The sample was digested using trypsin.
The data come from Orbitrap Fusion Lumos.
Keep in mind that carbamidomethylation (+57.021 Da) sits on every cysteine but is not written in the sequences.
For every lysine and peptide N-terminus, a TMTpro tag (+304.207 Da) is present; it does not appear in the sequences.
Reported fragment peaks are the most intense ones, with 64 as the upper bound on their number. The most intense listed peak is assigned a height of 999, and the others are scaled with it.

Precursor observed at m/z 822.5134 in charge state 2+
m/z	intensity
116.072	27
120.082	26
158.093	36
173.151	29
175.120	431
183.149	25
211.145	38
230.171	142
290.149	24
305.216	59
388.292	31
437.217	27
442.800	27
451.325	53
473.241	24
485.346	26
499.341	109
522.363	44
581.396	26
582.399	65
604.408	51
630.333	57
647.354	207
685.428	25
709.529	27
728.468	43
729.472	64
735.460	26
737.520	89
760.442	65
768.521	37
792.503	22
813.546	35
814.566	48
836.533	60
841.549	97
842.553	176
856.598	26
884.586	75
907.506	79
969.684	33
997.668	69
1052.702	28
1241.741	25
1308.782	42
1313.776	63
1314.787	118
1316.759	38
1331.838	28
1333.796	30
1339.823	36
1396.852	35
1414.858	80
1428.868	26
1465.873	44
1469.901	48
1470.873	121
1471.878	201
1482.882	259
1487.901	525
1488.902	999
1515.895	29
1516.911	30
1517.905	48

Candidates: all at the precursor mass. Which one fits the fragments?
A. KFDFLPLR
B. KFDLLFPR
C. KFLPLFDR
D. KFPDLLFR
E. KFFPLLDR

Best fit: C
b and y ions with a match: 7 for A, 7 for B, 12 for C, 7 for D and 8 for E.

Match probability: 99%
What each peak is: 175.120 y1; 290.149 y2; 437.217 y3; 647.354 y5; 760.442 y6; 907.506 y7; 737.520 b1; 884.586 b2; 997.668 b3; 604.408 b5 2+; 1469.901 b7; 735.460 b7 2+; 158.093 y1-NH3; 630.333 y5-NH3; 709.529 a1; 856.598 a2; 969.684 a3; 473.241 internal PLFD; 120.082 imm. F; 305.216 whole tag